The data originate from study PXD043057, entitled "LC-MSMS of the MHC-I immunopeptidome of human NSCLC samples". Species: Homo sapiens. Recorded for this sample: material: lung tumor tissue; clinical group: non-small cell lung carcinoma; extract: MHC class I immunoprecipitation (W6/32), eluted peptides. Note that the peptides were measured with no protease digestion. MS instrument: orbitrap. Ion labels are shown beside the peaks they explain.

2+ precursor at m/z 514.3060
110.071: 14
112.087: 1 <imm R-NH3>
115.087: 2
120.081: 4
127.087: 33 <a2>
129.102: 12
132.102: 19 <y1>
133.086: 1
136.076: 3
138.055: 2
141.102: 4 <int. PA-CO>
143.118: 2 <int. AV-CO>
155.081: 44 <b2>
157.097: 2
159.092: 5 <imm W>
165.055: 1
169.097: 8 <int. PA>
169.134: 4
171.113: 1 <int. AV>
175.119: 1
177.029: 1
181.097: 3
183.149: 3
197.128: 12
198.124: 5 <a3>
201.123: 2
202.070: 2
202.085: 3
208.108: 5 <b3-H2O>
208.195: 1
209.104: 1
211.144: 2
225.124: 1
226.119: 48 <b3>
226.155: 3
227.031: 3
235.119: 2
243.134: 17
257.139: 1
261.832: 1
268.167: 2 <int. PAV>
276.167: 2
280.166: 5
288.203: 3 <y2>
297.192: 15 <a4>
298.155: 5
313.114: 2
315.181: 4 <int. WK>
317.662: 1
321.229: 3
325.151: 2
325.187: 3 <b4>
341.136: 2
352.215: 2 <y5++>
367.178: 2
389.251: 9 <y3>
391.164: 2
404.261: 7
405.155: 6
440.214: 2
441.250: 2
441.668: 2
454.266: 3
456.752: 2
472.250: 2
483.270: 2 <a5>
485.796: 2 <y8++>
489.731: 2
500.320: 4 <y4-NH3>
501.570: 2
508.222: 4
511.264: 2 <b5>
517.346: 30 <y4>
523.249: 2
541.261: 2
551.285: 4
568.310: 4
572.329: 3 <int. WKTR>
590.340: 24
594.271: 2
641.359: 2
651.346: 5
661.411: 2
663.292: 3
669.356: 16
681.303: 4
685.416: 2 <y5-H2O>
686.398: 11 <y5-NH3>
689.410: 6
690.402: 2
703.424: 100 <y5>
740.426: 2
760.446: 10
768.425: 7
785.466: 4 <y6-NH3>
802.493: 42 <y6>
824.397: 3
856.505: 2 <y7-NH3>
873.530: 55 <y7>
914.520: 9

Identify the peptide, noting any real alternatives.
GPAVWKTRL, 99%

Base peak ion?
The ion y5 gives the peak at m/z 703.424; it corresponds to the last 5 residues (WKTRL), charge 1+.

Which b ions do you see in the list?
b2, b3, b4 and b5.